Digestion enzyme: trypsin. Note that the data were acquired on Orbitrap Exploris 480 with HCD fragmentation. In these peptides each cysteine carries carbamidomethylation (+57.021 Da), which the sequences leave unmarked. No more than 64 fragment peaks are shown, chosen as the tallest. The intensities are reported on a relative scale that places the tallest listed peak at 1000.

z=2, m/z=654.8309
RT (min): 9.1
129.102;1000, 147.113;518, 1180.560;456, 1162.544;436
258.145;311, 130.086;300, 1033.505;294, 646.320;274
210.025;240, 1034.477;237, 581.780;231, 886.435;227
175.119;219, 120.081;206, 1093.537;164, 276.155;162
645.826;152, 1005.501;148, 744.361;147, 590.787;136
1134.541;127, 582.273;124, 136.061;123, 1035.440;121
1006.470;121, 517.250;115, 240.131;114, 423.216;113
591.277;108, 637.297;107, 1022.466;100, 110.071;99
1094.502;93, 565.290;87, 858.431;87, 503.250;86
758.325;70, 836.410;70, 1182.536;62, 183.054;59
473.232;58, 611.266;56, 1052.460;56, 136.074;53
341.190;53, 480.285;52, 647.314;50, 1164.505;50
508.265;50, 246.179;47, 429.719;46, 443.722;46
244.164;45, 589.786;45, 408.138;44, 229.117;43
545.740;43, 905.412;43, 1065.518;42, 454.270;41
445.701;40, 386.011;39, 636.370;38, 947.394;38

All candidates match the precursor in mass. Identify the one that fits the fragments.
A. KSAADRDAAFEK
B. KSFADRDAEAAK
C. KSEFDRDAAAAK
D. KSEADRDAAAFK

A
Matches among the b and y ions: 16 for A, 6 for B, 6 for C and 6 for D.

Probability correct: 0.99
Explained peaks: 147.113 is y1 | 276.155 is y2 | 423.216 is y3 | 565.290 is y5 | 836.410 is y7 | 1093.537 is y10 | 1180.560 is y11 | 590.787 is y11^2+ | 473.232 is b5 | 744.361 is b7 | 886.435 is b9 | 443.722 is b9^2+ | 1033.505 is b10 | 517.250 is b10^2+ | 1162.544 is b11 | 581.780 is b11^2+ | 129.102 is y1-H2O | 130.086 is y1-NH3 | 258.145 is y2-H2O | 582.273 is y11-NH3^2+ | 645.826 is precursor-H2O^2+ | 646.320 is precursor-NH3^2+ | 120.081 is immonium F